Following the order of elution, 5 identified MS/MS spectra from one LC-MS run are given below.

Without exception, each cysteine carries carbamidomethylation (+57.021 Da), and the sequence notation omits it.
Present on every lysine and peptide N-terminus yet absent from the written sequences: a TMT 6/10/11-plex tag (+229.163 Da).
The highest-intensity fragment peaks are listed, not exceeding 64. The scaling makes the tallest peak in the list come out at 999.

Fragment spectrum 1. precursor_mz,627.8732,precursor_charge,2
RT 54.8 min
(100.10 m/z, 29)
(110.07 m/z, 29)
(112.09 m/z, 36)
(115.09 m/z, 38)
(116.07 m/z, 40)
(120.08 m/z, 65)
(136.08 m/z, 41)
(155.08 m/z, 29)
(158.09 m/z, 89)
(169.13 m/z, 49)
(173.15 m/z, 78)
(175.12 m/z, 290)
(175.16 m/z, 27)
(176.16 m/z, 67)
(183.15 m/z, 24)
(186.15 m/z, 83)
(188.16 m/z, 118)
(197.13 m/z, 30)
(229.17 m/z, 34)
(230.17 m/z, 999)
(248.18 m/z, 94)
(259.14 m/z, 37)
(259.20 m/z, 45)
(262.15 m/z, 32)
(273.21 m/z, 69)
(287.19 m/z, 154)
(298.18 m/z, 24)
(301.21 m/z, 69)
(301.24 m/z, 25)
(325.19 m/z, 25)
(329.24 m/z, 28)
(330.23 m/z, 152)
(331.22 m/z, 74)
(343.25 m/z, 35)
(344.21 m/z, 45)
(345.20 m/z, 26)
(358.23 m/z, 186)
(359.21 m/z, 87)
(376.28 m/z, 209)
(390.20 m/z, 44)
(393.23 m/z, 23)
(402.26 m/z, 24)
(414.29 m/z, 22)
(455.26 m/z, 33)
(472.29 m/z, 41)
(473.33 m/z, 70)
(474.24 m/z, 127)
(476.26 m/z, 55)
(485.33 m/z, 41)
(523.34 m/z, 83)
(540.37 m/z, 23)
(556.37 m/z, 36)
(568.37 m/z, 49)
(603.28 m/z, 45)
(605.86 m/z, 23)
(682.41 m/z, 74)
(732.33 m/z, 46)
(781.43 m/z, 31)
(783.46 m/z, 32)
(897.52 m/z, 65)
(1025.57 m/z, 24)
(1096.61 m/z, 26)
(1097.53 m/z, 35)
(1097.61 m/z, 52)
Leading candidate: GAPLNTPVTR, firm
Observed mass: 1253.732 Da
Ions assigned:
(100.10 m/z, 29) [unknown]
(110.07 m/z, 29) [unknown]
(112.09 m/z, 36) [immonium R-17]
(115.09 m/z, 38) [unknown]
(116.07 m/z, 40) [unknown]
(120.08 m/z, 65) [unknown]
(136.08 m/z, 41) [unknown]
(155.08 m/z, 29) [unknown]
(158.09 m/z, 89) [y1-17]
(169.13 m/z, 49) [unknown]
(173.15 m/z, 78) [unknown]
(175.12 m/z, 290) [y1]
(175.16 m/z, 27) [unknown]
(176.16 m/z, 67) [unknown]
(183.15 m/z, 24) [unknown]
(186.15 m/z, 83) [unknown]
(188.16 m/z, 118) [unknown]
(197.13 m/z, 30) [unknown]
(229.17 m/z, 34) [unknown]
(230.17 m/z, 999) [whole tag]
(248.18 m/z, 94) [unknown]
(259.14 m/z, 37) [y2-17]
(259.20 m/z, 45) [a1]
(262.15 m/z, 32) [unknown]
(273.21 m/z, 69) [unknown]
(287.19 m/z, 154) [b1]
(298.18 m/z, 24) [int(TPV)]
(301.21 m/z, 69) [unknown]
(301.24 m/z, 25) [unknown]
(325.19 m/z, 25) [int(PLN)]
(329.24 m/z, 28) [unknown]
(330.23 m/z, 152) [a2]
(331.22 m/z, 74) [unknown]
(343.25 m/z, 35) [unknown]
(344.21 m/z, 45) [unknown]
(345.20 m/z, 26) [unknown]
(358.23 m/z, 186) [b2]
(359.21 m/z, 87) [unknown]
(376.28 m/z, 209) [unknown]
(390.20 m/z, 44) [unknown]
(393.23 m/z, 23) [unknown]
(402.26 m/z, 24) [unknown]
(414.29 m/z, 22) [unknown]
(455.26 m/z, 33) [y4-17]
(472.29 m/z, 41) [y4]
(473.33 m/z, 70) [unknown]
(474.24 m/z, 127) [unknown]
(476.26 m/z, 55) [y9-17^2]
(485.33 m/z, 41) [unknown]
(523.34 m/z, 83) [unknown]
(540.37 m/z, 23) [a4]
(556.37 m/z, 36) [unknown]
(568.37 m/z, 49) [b4]
(603.28 m/z, 45) [unknown]
(605.86 m/z, 23) [unknown]
(682.41 m/z, 74) [b5]
(732.33 m/z, 46) [unknown]
(781.43 m/z, 31) [unknown]
(783.46 m/z, 32) [b6]
(897.52 m/z, 65) [y8]
(1025.57 m/z, 24) [unknown]
(1096.61 m/z, 26) [unknown]
(1097.53 m/z, 35) [unknown]
(1097.61 m/z, 52) [unknown]

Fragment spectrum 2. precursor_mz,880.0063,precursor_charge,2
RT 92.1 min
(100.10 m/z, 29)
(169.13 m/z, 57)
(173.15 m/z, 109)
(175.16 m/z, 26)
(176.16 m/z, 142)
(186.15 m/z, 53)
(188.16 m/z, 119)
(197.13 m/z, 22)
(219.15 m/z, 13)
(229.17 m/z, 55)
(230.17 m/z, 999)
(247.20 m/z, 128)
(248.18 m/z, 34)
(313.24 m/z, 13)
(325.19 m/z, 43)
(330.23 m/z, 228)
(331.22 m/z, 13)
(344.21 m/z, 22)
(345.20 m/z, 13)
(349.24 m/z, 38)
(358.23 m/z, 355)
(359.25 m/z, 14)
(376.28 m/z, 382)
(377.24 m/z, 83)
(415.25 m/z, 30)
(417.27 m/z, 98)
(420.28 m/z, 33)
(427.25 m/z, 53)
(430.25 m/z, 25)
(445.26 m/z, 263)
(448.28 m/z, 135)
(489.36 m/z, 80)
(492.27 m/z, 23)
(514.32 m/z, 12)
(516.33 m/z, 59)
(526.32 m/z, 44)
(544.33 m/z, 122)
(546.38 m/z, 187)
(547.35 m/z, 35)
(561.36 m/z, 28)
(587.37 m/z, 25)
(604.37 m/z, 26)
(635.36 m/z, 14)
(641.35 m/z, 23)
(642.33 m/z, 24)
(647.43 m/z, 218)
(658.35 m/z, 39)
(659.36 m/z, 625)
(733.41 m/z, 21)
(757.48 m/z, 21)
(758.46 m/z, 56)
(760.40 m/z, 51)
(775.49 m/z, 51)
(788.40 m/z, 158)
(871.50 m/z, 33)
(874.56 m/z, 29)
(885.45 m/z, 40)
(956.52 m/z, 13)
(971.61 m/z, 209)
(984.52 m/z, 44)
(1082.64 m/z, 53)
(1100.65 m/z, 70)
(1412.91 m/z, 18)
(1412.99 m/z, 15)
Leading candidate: QSVDEPVQTGLK, firm
Observed mass: 1757.998 Da
Ions assigned:
(100.10 m/z, 29) [unknown]
(169.13 m/z, 57) [int(PV-28)]
(173.15 m/z, 109) [unknown]
(175.16 m/z, 26) [unknown]
(176.16 m/z, 142) [unknown]
(186.15 m/z, 53) [unknown]
(188.16 m/z, 119) [unknown]
(197.13 m/z, 22) [int(PV)]
(219.15 m/z, 13) [unknown]
(229.17 m/z, 55) [unknown]
(230.17 m/z, 999) [whole tag]
(247.20 m/z, 128) [unknown]
(248.18 m/z, 34) [unknown]
(313.24 m/z, 13) [unknown]
(325.19 m/z, 43) [int(PVQ)]
(330.23 m/z, 228) [a1]
(331.22 m/z, 13) [unknown]
(344.21 m/z, 22) [unknown]
(345.20 m/z, 13) [unknown]
(349.24 m/z, 38) [unknown]
(358.23 m/z, 355) [b1]
(359.25 m/z, 14) [y1-17]
(376.28 m/z, 382) [y1]
(377.24 m/z, 83) [unknown]
(415.25 m/z, 30) [unknown]
(417.27 m/z, 98) [a2]
(420.28 m/z, 33) [unknown]
(427.25 m/z, 53) [b2-18]
(430.25 m/z, 25) [unknown]
(445.26 m/z, 263) [b2]
(448.28 m/z, 135) [unknown]
(489.36 m/z, 80) [y2]
(492.27 m/z, 23) [unknown]
(514.32 m/z, 12) [unknown]
(516.33 m/z, 59) [a3]
(526.32 m/z, 44) [b3-18]
(544.33 m/z, 122) [b3]
(546.38 m/z, 187) [y3]
(547.35 m/z, 35) [unknown]
(561.36 m/z, 28) [unknown]
(587.37 m/z, 25) [unknown]
(604.37 m/z, 26) [unknown]
(635.36 m/z, 14) [unknown]
(641.35 m/z, 23) [b4-18]
(642.33 m/z, 24) [b4-17]
(647.43 m/z, 218) [y4]
(658.35 m/z, 39) [unknown]
(659.36 m/z, 625) [b4]
(733.41 m/z, 21) [unknown]
(757.48 m/z, 21) [y5-18]
(758.46 m/z, 56) [y5-17]
(760.40 m/z, 51) [a5]
(775.49 m/z, 51) [y5]
(788.40 m/z, 158) [b5]
(871.50 m/z, 33) [prec-17^2]
(874.56 m/z, 29) [y6]
(885.45 m/z, 40) [b6]
(956.52 m/z, 13) [a7]
(971.61 m/z, 209) [y7]
(984.52 m/z, 44) [b7]
(1082.64 m/z, 53) [y8-18]
(1100.65 m/z, 70) [y8]
(1412.91 m/z, 18) [unknown]
(1412.99 m/z, 15) [unknown]

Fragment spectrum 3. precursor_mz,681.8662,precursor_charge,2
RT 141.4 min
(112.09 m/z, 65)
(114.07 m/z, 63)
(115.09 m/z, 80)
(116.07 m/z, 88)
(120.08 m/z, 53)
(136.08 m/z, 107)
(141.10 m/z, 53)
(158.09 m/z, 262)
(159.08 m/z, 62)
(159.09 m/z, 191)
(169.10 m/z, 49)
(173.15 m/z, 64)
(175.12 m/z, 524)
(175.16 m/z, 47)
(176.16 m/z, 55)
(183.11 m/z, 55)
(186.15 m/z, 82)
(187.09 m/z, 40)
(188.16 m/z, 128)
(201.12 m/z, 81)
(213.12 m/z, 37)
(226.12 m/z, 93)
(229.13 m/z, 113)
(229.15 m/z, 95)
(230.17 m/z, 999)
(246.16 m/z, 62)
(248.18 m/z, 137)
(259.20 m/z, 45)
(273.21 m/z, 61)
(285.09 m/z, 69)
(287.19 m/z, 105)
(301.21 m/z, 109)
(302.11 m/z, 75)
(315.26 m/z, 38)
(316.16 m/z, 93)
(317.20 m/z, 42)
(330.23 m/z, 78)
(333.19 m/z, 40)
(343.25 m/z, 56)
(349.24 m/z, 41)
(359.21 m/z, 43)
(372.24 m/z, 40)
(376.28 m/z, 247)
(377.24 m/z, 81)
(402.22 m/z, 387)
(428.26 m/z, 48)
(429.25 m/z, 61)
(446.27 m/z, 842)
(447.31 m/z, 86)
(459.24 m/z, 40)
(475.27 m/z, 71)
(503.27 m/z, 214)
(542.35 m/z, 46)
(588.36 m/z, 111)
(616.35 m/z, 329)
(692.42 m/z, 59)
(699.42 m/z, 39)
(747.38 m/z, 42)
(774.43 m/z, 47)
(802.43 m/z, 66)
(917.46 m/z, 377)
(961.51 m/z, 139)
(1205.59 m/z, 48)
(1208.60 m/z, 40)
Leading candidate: GDTLWDISAR, firm
Observed mass: 1361.718 Da
Ions assigned:
(112.09 m/z, 65) [immonium R-17]
(114.07 m/z, 63) [unknown]
(115.09 m/z, 80) [unknown]
(116.07 m/z, 88) [unknown]
(120.08 m/z, 53) [unknown]
(136.08 m/z, 107) [unknown]
(141.10 m/z, 53) [unknown]
(158.09 m/z, 262) [y1-17]
(159.08 m/z, 62) [int(SA)]
(159.09 m/z, 191) [immonium W]
(169.10 m/z, 49) [unknown]
(173.15 m/z, 64) [unknown]
(175.12 m/z, 524) [y1]
(175.16 m/z, 47) [unknown]
(176.16 m/z, 55) [unknown]
(183.11 m/z, 55) [int(IS-18)]
(186.15 m/z, 82) [unknown]
(187.09 m/z, 40) [unknown]
(188.16 m/z, 128) [unknown]
(201.12 m/z, 81) [int(IS)]
(213.12 m/z, 37) [unknown]
(226.12 m/z, 93) [unknown]
(229.13 m/z, 113) [y2-17]
(229.15 m/z, 95) [unknown]
(230.17 m/z, 999) [whole tag]
(246.16 m/z, 62) [y2]
(248.18 m/z, 137) [unknown]
(259.20 m/z, 45) [a1]
(273.21 m/z, 61) [unknown]
(285.09 m/z, 69) [unknown]
(287.19 m/z, 105) [b1]
(301.21 m/z, 109) [unknown]
(302.11 m/z, 75) [int(WD)]
(315.26 m/z, 38) [unknown]
(316.16 m/z, 93) [y3-17]
(317.20 m/z, 42) [unknown]
(330.23 m/z, 78) [unknown]
(333.19 m/z, 40) [y3]
(343.25 m/z, 56) [unknown]
(349.24 m/z, 41) [unknown]
(359.21 m/z, 43) [unknown]
(372.24 m/z, 40) [unknown]
(376.28 m/z, 247) [unknown]
(377.24 m/z, 81) [unknown]
(402.22 m/z, 387) [b2]
(428.26 m/z, 48) [y4-18]
(429.25 m/z, 61) [y4-17]
(446.27 m/z, 842) [y4]
(447.31 m/z, 86) [unknown]
(459.24 m/z, 40) [unknown]
(475.27 m/z, 71) [a3]
(503.27 m/z, 214) [b3]
(542.35 m/z, 46) [unknown]
(588.36 m/z, 111) [a4]
(616.35 m/z, 329) [b4]
(692.42 m/z, 59) [unknown]
(699.42 m/z, 39) [unknown]
(747.38 m/z, 42) [y6]
(774.43 m/z, 47) [a5]
(802.43 m/z, 66) [b5]
(917.46 m/z, 377) [b6]
(961.51 m/z, 139) [y8]
(1205.59 m/z, 48) [unknown]
(1208.60 m/z, 40) [unknown]

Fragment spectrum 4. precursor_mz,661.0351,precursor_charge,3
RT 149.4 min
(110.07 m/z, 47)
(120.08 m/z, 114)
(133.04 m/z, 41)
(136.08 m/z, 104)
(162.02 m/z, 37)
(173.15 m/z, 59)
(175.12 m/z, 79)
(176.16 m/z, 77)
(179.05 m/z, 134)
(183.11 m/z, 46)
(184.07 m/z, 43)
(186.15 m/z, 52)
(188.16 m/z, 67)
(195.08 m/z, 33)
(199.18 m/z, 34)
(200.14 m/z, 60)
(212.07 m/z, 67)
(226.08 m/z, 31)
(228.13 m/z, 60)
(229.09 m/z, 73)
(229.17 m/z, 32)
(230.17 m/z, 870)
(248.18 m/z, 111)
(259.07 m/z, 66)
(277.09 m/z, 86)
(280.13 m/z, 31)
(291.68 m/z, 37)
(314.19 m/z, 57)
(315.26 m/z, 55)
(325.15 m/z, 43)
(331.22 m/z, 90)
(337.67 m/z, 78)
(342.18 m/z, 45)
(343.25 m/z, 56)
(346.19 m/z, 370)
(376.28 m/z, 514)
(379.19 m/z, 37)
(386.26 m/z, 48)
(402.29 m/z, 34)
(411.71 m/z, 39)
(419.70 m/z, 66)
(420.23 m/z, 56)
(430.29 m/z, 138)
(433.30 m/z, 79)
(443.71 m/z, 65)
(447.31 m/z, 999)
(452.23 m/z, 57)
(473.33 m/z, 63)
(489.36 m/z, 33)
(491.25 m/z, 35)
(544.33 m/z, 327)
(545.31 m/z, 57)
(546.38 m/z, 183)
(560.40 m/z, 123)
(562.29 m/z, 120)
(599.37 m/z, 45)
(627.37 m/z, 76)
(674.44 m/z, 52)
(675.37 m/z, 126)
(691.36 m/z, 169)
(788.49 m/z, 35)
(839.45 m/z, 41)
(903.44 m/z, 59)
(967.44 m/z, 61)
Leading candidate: TVNM[+15.9949]M[+15.9949]ELINNIAK, firm
Observed mass: 1980.083 Da
Ions assigned:
(110.07 m/z, 47) [unknown]
(120.08 m/z, 114) [unknown]
(133.04 m/z, 41) [unknown]
(136.08 m/z, 104) [unknown]
(162.02 m/z, 37) [unknown]
(173.15 m/z, 59) [unknown]
(175.12 m/z, 79) [unknown]
(176.16 m/z, 77) [unknown]
(179.05 m/z, 134) [unknown]
(183.11 m/z, 46) [unknown]
(184.07 m/z, 43) [unknown]
(186.15 m/z, 52) [unknown]
(188.16 m/z, 67) [unknown]
(195.08 m/z, 33) [unknown]
(199.18 m/z, 34) [unknown]
(200.14 m/z, 60) [unknown]
(212.07 m/z, 67) [unknown]
(226.08 m/z, 31) [unknown]
(228.13 m/z, 60) [unknown]
(229.09 m/z, 73) [unknown]
(229.17 m/z, 32) [unknown]
(230.17 m/z, 870) [whole tag]
(248.18 m/z, 111) [unknown]
(259.07 m/z, 66) [unknown]
(277.09 m/z, 86) [unknown]
(280.13 m/z, 31) [unknown]
(291.68 m/z, 37) [unknown]
(314.19 m/z, 57) [unknown]
(315.26 m/z, 55) [unknown]
(325.15 m/z, 43) [unknown]
(331.22 m/z, 90) [b1]
(337.67 m/z, 78) [unknown]
(342.18 m/z, 45) [int(INN)]
(343.25 m/z, 56) [unknown]
(346.19 m/z, 370) [unknown]
(376.28 m/z, 514) [y1]
(379.19 m/z, 37) [unknown]
(386.26 m/z, 48) [unknown]
(402.29 m/z, 34) [a2]
(411.71 m/z, 39) [unknown]
(419.70 m/z, 66) [unknown]
(420.23 m/z, 56) [unknown]
(430.29 m/z, 138) [b2]
(433.30 m/z, 79) [unknown]
(443.71 m/z, 65) [unknown]
(447.31 m/z, 999) [y2]
(452.23 m/z, 57) [unknown]
(473.33 m/z, 63) [unknown]
(489.36 m/z, 33) [unknown]
(491.25 m/z, 35) [unknown]
(544.33 m/z, 327) [b3]
(545.31 m/z, 57) [unknown]
(546.38 m/z, 183) [unknown]
(560.40 m/z, 123) [y3]
(562.29 m/z, 120) [unknown]
(599.37 m/z, 45) [unknown]
(627.37 m/z, 76) [b4-64]
(674.44 m/z, 52) [y4]
(675.37 m/z, 126) [unknown]
(691.36 m/z, 169) [b4]
(788.49 m/z, 35) [y5]
(839.45 m/z, 41) [unknown]
(903.44 m/z, 59) [b6-64]
(967.44 m/z, 61) [b6]

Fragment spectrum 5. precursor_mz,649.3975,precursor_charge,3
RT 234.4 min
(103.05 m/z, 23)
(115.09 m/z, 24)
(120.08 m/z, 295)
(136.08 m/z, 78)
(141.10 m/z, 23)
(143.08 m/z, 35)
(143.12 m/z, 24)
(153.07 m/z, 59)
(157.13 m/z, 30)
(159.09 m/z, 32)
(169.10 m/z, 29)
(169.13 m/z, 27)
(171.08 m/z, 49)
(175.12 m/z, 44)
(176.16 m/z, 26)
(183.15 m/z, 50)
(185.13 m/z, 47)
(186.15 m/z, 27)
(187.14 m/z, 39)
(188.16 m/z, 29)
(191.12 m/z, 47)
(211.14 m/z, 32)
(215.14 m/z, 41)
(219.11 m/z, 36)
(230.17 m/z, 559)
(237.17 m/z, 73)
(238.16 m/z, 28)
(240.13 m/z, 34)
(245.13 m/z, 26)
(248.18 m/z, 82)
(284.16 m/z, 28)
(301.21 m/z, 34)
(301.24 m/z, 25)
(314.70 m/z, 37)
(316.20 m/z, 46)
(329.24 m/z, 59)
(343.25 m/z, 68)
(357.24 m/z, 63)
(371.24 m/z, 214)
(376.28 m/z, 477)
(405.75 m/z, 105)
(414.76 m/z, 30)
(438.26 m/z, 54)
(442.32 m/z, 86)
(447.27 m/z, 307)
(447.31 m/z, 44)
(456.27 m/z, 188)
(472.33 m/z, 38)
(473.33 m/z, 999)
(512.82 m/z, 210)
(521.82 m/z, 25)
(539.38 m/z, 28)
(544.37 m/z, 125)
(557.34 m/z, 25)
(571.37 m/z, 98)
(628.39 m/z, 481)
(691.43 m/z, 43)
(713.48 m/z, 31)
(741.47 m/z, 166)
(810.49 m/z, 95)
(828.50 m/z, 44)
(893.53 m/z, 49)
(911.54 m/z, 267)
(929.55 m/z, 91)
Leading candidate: LVEGISTLAAAFAPK, firm
Observed mass: 1945.171 Da
Ions assigned:
(103.05 m/z, 23) [unknown]
(115.09 m/z, 24) [int(AA-28)]
(120.08 m/z, 295) [immonium F]
(136.08 m/z, 78) [unknown]
(141.10 m/z, 23) [int(AP-28)]
(143.08 m/z, 35) [int(AA)]
(143.12 m/z, 24) [unknown]
(153.07 m/z, 59) [unknown]
(157.13 m/z, 30) [int(LA-28)]
(159.09 m/z, 32) [unknown]
(169.10 m/z, 29) [int(AP)]
(169.13 m/z, 27) [unknown]
(171.08 m/z, 49) [unknown]
(175.12 m/z, 44) [unknown]
(176.16 m/z, 26) [unknown]
(183.15 m/z, 50) [unknown]
(185.13 m/z, 47) [int(LA)]
(186.15 m/z, 27) [unknown]
(187.14 m/z, 39) [int(TL-28)]
(188.16 m/z, 29) [unknown]
(191.12 m/z, 47) [int(AF-28)]
(211.14 m/z, 32) [unknown]
(215.14 m/z, 41) [int(TL)]
(219.11 m/z, 36) [int(AF)]
(230.17 m/z, 559) [whole tag]
(237.17 m/z, 73) [y2^2]
(238.16 m/z, 28) [unknown]
(240.13 m/z, 34) [unknown]
(245.13 m/z, 26) [unknown]
(248.18 m/z, 82) [unknown]
(284.16 m/z, 28) [unknown]
(301.21 m/z, 34) [unknown]
(301.24 m/z, 25) [unknown]
(314.70 m/z, 37) [unknown]
(316.20 m/z, 46) [unknown]
(329.24 m/z, 59) [unknown]
(343.25 m/z, 68) [b1]
(357.24 m/z, 63) [unknown]
(371.24 m/z, 214) [unknown]
(376.28 m/z, 477) [y1]
(405.75 m/z, 105) [unknown]
(414.76 m/z, 30) [unknown]
(438.26 m/z, 54) [unknown]
(442.32 m/z, 86) [b2]
(447.27 m/z, 307) [unknown]
(447.31 m/z, 44) [unknown]
(456.27 m/z, 188) [unknown]
(472.33 m/z, 38) [unknown]
(473.33 m/z, 999) [y2]
(512.82 m/z, 210) [unknown]
(521.82 m/z, 25) [unknown]
(539.38 m/z, 28) [unknown]
(544.37 m/z, 125) [y3]
(557.34 m/z, 25) [unknown]
(571.37 m/z, 98) [b3]
(628.39 m/z, 481) [b4]
(691.43 m/z, 43) [y4]
(713.48 m/z, 31) [a5]
(741.47 m/z, 166) [b5]
(810.49 m/z, 95) [b6-18]
(828.50 m/z, 44) [b6]
(893.53 m/z, 49) [unknown]
(911.54 m/z, 267) [b7-18]
(929.55 m/z, 91) [b7]

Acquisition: Proteins were cut into peptides with trypsin. Peptides were fragmented with HCD and the spectra were recorded on Q Exactive HF.